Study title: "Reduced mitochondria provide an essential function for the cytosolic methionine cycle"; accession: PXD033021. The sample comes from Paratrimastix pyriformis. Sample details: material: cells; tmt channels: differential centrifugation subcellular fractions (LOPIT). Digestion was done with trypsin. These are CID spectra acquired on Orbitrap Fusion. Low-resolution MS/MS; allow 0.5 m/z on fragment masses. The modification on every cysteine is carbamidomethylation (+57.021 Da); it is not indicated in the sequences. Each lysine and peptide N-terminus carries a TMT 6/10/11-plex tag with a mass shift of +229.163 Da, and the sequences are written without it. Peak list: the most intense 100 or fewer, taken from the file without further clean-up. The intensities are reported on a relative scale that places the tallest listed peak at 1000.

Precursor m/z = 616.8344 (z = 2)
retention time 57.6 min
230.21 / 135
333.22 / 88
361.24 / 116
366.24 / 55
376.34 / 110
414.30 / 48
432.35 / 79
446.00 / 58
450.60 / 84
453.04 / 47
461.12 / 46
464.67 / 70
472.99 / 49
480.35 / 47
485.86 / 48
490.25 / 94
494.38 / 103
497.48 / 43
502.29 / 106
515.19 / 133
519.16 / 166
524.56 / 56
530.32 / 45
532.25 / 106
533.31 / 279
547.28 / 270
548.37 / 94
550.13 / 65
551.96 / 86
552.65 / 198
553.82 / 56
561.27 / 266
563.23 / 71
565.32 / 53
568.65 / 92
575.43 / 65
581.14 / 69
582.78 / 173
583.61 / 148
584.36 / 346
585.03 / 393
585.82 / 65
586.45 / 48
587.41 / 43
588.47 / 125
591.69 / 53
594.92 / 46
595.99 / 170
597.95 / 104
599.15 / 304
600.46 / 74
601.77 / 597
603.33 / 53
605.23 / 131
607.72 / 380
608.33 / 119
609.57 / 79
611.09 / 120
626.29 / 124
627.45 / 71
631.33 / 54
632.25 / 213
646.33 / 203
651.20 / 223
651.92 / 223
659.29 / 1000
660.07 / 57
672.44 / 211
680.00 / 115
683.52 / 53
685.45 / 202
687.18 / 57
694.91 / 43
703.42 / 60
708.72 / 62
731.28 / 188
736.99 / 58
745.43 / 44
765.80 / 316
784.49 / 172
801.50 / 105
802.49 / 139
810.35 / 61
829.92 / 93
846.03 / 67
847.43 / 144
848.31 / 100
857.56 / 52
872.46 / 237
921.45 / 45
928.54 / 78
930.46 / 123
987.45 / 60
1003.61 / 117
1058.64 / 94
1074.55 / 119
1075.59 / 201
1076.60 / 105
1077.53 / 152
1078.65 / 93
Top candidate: MAEAVAQGAR (confidence 0.99)
Theoretical neutral mass: 1231.6546 Da | Mass error: -0.3 ppm | Species: Paratrimastix pyriformis | Measured neutral mass: 1231.654 Da
Assignments:
* 607.72 = p-H2O^2+
* 533.31 = a3
* 561.27 = b3
* 872.46 = y9
* 632.25 = b4
* 672.44 = y7
* 731.28 = b5
* 784.49 = b6-H2O or y8-NH3
* 802.49 = b6
* 930.46 = b7
* 361.24 = b1
* 502.29 = y5
* 801.50 = y8
* 1058.64 = b9
* 333.22 = a1
* 432.35 = b2
* 703.42 = a5
* 987.45 = b8